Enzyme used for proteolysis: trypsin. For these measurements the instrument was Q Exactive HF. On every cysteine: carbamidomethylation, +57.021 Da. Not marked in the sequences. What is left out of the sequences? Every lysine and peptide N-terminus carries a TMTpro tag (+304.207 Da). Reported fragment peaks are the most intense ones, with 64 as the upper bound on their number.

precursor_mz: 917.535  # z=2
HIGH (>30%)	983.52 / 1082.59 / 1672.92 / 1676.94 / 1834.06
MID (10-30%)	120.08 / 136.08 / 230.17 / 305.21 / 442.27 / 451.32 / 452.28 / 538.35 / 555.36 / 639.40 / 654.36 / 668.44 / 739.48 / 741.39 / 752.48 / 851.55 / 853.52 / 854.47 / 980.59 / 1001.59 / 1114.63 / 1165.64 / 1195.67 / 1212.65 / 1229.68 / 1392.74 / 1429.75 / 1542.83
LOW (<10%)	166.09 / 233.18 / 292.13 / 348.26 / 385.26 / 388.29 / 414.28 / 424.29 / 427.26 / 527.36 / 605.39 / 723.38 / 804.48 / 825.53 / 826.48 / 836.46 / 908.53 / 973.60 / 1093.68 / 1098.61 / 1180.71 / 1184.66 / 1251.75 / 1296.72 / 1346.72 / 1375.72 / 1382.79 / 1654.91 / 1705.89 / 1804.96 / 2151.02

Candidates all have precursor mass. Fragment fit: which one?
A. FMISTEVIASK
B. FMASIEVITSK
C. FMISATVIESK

Best fit: B

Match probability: 99%
Peak labels:
1834.06	precursor
983.52	b(6)
1082.59	b(7)
639.40	y(3)
1195.67	b(8)
741.39	b(4)
452.28	b(1)
752.48	y(4)
120.08	immonium F
538.35	y(2)
451.32	y(1)
654.36	b(3)
305.21	cleaved tag
980.59	y(6)
854.47	b(5)
851.55	y(5)
1180.71	y(8)
1296.72	b(9)
1382.79	y(10)
1251.75	y(9)
836.46	b(5)-H2O
424.29	a(1)
723.38	b(4)-H2O
1093.68	y(7)
826.48	a(5)
908.53	precursor-H2O++